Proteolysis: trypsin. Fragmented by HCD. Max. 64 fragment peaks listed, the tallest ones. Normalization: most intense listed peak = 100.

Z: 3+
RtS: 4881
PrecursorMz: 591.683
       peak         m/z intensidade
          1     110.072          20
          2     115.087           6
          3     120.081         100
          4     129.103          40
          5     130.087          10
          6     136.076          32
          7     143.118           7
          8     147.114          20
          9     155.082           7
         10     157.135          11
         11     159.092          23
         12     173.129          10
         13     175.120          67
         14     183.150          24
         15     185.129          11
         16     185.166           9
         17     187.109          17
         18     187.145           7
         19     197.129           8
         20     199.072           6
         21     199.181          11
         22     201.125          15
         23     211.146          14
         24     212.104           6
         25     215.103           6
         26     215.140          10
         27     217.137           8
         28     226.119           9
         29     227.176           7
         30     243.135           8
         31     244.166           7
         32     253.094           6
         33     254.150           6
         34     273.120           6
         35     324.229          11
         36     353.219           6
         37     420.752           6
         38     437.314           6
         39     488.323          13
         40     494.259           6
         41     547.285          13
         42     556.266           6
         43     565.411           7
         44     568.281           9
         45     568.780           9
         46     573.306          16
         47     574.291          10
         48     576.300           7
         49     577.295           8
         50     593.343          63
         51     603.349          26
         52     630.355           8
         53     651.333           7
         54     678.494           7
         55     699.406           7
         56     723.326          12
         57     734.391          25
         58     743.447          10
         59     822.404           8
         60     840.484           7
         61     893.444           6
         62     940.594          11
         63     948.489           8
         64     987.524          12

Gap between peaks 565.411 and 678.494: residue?
A difference of 113.083 is observed; it matches leucine or isoleucine (L/I), residue mass 113.084.

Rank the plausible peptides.
  KLPILLFDVMDTIVR	99%

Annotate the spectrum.
175.120: y1+; 488.323: y4+; 603.349: y5+; 734.391: y6+; 948.489: y8+; 565.411: b5+; 678.494: b6+; 940.594: b8+; 324.229: internal LPI; 437.314: internal LPIL; 120.081: F immonium